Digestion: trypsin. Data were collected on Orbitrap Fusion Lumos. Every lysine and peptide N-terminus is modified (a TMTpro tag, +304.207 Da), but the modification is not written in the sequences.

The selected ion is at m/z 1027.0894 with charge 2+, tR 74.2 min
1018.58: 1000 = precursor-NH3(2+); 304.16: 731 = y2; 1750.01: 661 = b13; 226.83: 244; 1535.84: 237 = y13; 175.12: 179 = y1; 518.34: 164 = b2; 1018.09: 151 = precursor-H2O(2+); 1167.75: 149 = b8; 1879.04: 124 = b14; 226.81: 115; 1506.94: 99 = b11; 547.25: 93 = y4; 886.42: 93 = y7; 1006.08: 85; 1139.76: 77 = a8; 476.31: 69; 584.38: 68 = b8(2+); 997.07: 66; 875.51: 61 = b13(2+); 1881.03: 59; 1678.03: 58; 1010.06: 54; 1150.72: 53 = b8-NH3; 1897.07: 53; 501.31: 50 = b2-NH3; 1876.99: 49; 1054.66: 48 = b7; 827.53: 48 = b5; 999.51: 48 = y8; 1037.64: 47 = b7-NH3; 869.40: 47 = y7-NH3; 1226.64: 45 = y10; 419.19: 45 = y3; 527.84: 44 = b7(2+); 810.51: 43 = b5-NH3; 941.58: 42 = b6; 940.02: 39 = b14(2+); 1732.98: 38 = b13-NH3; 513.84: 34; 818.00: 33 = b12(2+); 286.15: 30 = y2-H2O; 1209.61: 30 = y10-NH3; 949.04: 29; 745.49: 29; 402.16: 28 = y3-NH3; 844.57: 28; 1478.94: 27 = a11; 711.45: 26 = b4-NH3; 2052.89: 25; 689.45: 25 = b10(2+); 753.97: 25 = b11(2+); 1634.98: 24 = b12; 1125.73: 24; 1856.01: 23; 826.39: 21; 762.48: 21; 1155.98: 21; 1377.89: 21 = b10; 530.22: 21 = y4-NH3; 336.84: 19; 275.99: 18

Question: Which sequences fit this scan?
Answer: {"GRPIVNLLPLEQDER": "99%"}

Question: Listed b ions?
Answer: b2, b5, b6, b7, b8, b10, b11, b12, b13 and b14.

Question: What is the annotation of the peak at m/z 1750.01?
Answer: The peak at m/z 1750.01 is the ion b13, which here means the first 13 residues (GRPIVNLLPLEQD), charge 1+.

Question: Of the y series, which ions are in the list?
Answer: y1, y2, y3, y4, y7, y8, y10 and y13.